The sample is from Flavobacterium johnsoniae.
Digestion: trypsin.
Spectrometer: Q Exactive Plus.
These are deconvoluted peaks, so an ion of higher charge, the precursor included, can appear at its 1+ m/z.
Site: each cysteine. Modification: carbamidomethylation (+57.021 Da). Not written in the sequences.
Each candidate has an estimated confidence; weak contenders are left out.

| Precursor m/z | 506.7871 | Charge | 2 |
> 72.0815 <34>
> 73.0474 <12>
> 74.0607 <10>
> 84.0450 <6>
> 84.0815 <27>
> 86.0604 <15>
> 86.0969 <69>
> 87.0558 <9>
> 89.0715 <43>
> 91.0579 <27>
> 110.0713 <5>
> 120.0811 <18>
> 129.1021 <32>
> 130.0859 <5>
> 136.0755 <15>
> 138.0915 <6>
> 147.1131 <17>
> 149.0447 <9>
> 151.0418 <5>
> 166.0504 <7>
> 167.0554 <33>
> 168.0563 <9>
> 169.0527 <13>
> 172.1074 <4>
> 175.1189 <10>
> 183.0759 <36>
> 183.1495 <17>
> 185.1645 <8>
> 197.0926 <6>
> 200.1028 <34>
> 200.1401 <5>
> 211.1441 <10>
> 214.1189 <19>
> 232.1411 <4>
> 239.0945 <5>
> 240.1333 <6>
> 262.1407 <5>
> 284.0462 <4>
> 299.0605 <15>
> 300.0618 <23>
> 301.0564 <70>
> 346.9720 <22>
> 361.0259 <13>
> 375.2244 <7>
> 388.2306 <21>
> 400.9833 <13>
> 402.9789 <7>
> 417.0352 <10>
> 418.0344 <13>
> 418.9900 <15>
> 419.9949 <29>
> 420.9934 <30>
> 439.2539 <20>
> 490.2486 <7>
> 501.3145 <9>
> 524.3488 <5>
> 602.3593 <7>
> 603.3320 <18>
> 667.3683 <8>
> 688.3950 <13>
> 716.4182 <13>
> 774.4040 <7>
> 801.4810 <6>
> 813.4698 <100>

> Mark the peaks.
147.11 y1+ | 262.14 y2+ | 375.22 y3+ | 490.25 y4+ | 603.33 y5+ | 716.42 y6+ | 813.47 y7+ | 200.10 b2+ | 129.10 y1-H2O+ | 130.09 y1-NH3+ | 183.08 b2-NH3+ | 172.11 a2+ | 439.25 int. PLLD | 667.37 int. PLLDID | 84.05 immonium Q-NH3 | 84.08 immonium K-NH3 | 86.10 immonium L/I

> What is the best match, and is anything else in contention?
{"AQPLLDIDK": 0.99}

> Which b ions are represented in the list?
b2.

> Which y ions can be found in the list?
y1, y2, y3, y4, y5, y6 and y7.

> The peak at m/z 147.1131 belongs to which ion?
m/z 147.1131 represents y1+, namely the last residue (K), charge 1+.